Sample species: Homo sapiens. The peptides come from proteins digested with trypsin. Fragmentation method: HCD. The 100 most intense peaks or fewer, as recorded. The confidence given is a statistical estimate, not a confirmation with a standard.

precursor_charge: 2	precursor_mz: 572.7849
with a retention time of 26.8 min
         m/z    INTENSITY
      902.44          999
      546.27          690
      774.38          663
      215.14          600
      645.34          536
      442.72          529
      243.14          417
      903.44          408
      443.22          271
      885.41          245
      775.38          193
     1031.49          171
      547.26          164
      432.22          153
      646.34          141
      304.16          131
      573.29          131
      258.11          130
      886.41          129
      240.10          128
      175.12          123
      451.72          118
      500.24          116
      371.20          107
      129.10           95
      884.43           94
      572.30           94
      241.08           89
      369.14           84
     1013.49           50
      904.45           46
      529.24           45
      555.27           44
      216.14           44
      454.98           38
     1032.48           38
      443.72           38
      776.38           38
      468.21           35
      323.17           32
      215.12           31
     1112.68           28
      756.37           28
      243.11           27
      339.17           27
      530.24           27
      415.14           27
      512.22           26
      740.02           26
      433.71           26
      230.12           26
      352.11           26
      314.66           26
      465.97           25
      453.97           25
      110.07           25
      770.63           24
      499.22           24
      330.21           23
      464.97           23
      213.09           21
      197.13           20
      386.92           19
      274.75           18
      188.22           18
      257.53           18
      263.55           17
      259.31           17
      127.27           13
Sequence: LEQEVNQER (0.99)
Formula: C46H77N15O19 | Precursor mass error: +2.8 ppm | Bond coverage: 8 of 8 | Observed mass: 1143.555 Da | Stretches of unproven order: none
Peak annotations: {"175.12": "y1", "304.16": "y2", "432.22": "y3", "546.27": "y4", "645.34": "y5", "323.17": "y5++", "774.38": "y6", "902.44": "y7", "451.72": "y7++", "1031.49": "y8", "243.14": "b2", "371.20": "b3", "500.24": "b4", "529.24": "y4-NH3", "314.66": "y5-NH3++", "756.37": "y6-H2O", "884.43": "y7-H2O", "885.41": "y7-NH3", "442.72": "y7-H2O++", "215.14": "a2", "230.12": "int EQ-CO", "240.10": "int EQ-H2O", "243.11": "int NQ", "258.11": "int EQ", "216.14": "a2 isotope", "443.22": "y7-H2O++ isotope", "443.72": "y7-H2O++ 2nd isotope", "646.34": "y5 isotope", "775.38": "y6 isotope", "776.38": "y6 2nd isotope", "886.41": "y7-NH3 isotope", "903.44": "y7 isotope", "1032.48": "y8 isotope"}